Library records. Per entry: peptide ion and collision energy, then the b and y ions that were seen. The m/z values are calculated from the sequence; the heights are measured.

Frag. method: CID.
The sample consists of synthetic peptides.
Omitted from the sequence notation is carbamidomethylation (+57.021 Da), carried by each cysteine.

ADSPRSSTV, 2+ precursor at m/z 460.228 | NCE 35
187.071:20.0 b2
219.134:10.0 y2
274.103:10.0 b3
367.196:35.0 y7(2+)
371.156:5.0 b4
393.198:25.0 y4
401.688:100.0 b8(2+)
424.709:70.0 y8(2+)
614.289:15.0 b6
646.352:25.0 y6
701.321:5.0 b7
733.384:30.0 y7
802.369:20.0 b8

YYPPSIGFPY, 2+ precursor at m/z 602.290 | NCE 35
182.081:19.8 y1
279.134:84.6 y2
327.134:17.6 b2
424.187:6.6 b3
426.202:6.6 y3
483.224:35.2 y4
521.239:5.5 b4
596.308:2.2 y5
608.271:3.3 b5
683.340:6.6 y6
721.356:56.1 b6
778.377:6.6 b7
780.393:8.8 y7
877.445:28.6 y8
925.445:100.0 b8
1022.498:31.9 b9
1040.509:1.1 y9

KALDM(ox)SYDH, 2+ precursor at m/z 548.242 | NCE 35
156.077:9.3 y1
200.139:7.0 b2
271.104:11.6 y2
313.223:9.3 b3
392.134:4.7 y6(2+)
413.194:4.7 b7(2+)
428.250:76.8 b4
434.167:11.6 y3
448.676:32.6 y7(2+)
470.708:4.7 b8(2+)
484.195:18.6 y8(2+)
521.199:20.9 y4
575.286:16.3 b5
662.318:11.6 b6
668.234:86.0 y5
783.261:30.2 y6
825.381:16.3 b7
896.345:44.2 y7
940.408:100.0 b8
967.383:65.1 y8

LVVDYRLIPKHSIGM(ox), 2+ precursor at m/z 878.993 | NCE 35
336.159:1.0 y3
423.191:3.0 y4
427.255:2.0 b4
560.250:13.0 y5
584.337:1.0 y10(2+)
590.318:5.0 b5
665.869:33.0 y11(2+)
667.901:3.0 b11(2+)
688.345:2.0 y6
711.417:7.0 b12(2+)
723.382:9.0 y12(2+)
746.420:7.0 b6
767.959:17.0 b13(2+)
772.916:4.0 y13(2+)
785.397:55.0 y7
796.470:13.0 b14(2+)
822.451:1.0 y14(2+)
859.504:6.0 b7
898.482:2.0 y8
972.588:100.0 b8
1011.566:2.0 y9
1069.641:2.0 b9
1167.667:1.0 y10
1197.735:29.0 b10
1330.730:2.0 y11
1334.794:10.0 b11
1421.826:2.0 b12

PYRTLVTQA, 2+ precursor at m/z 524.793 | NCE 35
218.114:8.0 y2
261.123:5.0 b2
319.161:23.0 y3
365.716:6.0 b6(2+)
394.735:5.0 y7(2+)
416.240:12.0 b7(2+)
417.224:19.0 b3
418.230:10.0 y4
476.267:13.0 y8(2+)
480.269:74.0 b8(2+)
518.272:8.0 b4
631.356:28.0 b5
632.361:16.0 y6
730.425:100.0 b6
788.462:12.0 y7
831.472:38.0 b7
951.526:2.0 y8

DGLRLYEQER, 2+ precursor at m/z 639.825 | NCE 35
432.220:6.0 y3
442.241:1.0 b4
561.263:2.0 y4
582.312:100.0 y9(2+)
718.388:2.0 b6
724.326:4.0 y5
837.410:6.0 y6
847.431:6.0 b7
975.489:2.0 b8
1104.532:5.0 b9

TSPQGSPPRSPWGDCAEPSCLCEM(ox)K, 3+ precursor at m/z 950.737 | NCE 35
520.714:14.3 y8(2+)
558.252:4.8 b6
841.373:14.3 b16(2+)
856.336:4.8 y6
905.894:66.7 b17(2+)
908.458:9.5 b9
928.360:14.3 y15(2+)
1040.421:61.9 y8
1146.979:100.0 y19(2+)
1169.464:9.5 y9
1190.495:14.3 y20(2+)
1219.006:38.1 y21(2+)
1331.561:14.3 y23(2+)